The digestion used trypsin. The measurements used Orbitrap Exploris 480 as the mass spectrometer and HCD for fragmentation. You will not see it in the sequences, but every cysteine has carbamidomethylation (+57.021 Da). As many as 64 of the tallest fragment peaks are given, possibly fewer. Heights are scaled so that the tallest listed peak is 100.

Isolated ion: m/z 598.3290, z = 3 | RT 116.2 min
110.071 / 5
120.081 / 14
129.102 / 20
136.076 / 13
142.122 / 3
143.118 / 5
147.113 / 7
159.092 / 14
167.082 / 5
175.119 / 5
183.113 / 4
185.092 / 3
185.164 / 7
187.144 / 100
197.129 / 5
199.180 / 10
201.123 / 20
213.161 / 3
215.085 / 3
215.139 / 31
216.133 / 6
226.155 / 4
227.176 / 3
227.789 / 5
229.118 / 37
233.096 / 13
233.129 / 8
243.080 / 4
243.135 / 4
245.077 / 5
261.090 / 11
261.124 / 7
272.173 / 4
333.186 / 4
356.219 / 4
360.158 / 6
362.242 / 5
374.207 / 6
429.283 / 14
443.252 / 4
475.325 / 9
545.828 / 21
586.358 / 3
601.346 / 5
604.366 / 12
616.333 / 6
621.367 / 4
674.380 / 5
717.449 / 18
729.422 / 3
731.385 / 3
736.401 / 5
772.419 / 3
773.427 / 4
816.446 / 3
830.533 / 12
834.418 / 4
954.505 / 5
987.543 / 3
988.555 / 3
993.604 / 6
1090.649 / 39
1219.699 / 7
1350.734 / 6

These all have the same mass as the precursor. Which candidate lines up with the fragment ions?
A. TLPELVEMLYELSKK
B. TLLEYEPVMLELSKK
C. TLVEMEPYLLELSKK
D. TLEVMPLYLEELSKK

The answer is C, TLVEMEPYLLELSKK. Matches among the b and y ions: 5 for A, 6 for B, 13 for C and 8 for D.

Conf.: 99%
Ion assignments: 187.144 a2; 1090.649 y9; 229.118 int VE; 215.139 b2; 545.828 y9^2; 129.102 y1-H2O; 201.123 int LS; 717.449 y6; 136.076 Y immonium; 233.096 int EM-CO; 830.533 y7; 604.366 y5; 261.090 int EM; 199.180 int LL-CO; 475.325 y4; 233.129 int PY-CO; 261.124 int PY; 185.164 int LV-CO; 147.113 y1; 1219.699 y10; 374.207 int PYL; 993.604 y8; 216.133 int SK; 616.333 int PYLLE; 1350.734 y11; 360.158 int VEM; 197.129 b2-H2O; 362.242 y3; 601.346 y10-H2O^2; 243.080 int EM-H2O; 183.113 int LS-H2O; 443.252 b4; 243.135 int LE; 356.219 int LLE; 227.176 int LL; 729.422 int PYLLEL; 586.358 y5-H2O; 731.385 y12-H2O^2; 213.161 int LV